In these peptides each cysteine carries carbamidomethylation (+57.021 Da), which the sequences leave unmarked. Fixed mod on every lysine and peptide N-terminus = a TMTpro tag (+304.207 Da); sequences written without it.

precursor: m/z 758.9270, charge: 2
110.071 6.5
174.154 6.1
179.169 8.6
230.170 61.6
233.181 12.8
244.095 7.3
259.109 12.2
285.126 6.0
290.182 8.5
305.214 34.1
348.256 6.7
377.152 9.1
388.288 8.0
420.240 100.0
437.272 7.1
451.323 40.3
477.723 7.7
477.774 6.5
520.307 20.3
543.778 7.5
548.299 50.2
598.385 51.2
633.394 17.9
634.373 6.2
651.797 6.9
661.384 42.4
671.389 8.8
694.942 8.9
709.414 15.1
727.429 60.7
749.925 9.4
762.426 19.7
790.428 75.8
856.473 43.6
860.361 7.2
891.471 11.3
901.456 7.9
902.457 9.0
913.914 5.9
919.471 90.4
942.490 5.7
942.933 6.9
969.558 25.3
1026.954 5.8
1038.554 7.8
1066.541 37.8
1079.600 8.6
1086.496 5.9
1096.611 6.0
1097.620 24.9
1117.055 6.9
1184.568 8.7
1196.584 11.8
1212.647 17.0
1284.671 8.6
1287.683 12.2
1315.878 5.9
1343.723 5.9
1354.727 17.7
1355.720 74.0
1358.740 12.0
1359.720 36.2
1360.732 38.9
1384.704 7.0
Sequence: DQLEEFK
Probability correct: 0.50
Alternatives: DQIEEFK - 0.50
The I/L forms fit the peaks equally well.
Observed mass: 1515.839 Da
Fragment matches for the leading candidate:
  420.240 b1
  919.471 b5
  790.428 b4
  727.429 y3
  598.385 y2
  548.299 b2
  856.473 y4
  661.384 b3
  451.323 y1
  1066.541 b6
  305.214 whole tag
  969.558 y5
  1097.620 y6
  520.307 a2
  762.426 a4
  633.394 a3
  709.414 y3-H2O
  891.471 a5
  749.925 parent-H2O++
  902.457 b5-NH3
  1079.600 y6-H2O
  901.456 b5-H2O

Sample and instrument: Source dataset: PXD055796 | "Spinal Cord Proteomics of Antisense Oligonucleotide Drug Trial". The sample was sourced from Homo sapiens. Sample details: run type: fraction series; material: spinal cord tissue; extract: high-pH reversed-phase peptide fraction; fraction: 55. The proteins had been digested by trypsin. For these measurements the instrument was Orbitrap Astral and fragmentation was done by HCD.